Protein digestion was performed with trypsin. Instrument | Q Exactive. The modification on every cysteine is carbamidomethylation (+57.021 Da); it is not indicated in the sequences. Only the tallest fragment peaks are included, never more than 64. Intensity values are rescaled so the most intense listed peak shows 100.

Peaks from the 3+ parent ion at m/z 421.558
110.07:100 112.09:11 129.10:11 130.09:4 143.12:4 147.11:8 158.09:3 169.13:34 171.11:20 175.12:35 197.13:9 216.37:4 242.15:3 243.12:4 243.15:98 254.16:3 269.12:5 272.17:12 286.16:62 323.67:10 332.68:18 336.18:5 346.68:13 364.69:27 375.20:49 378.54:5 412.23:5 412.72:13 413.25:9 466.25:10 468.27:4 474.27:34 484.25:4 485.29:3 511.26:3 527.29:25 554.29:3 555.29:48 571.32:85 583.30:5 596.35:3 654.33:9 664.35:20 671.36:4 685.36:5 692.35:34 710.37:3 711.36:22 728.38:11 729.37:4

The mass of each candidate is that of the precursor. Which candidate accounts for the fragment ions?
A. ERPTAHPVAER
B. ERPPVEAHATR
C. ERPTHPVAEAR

A
The matched b and y ions number 9 for A, 3 for B and 3 for C.

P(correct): 99%
Annotated peaks: 110.07 -> imm(H), 112.09 -> imm(R-NH3), 143.12 -> int. VA-CO, 158.09 -> y1-NH3, 169.13 -> int. PV-CO, 171.11 -> int. VA, 175.12 -> y1, 197.13 -> int. PV, 269.12 -> b2-NH3, 286.16 -> y5 2+, 346.68 -> b6 2+, 375.20 -> y3, 378.54 -> y10 3+, 474.27 -> y4, 484.25 -> b4, 527.29 -> a5, 554.29 -> y5-NH3, 555.29 -> b5, 571.32 -> y5, 664.35 -> a6, 692.35 -> b6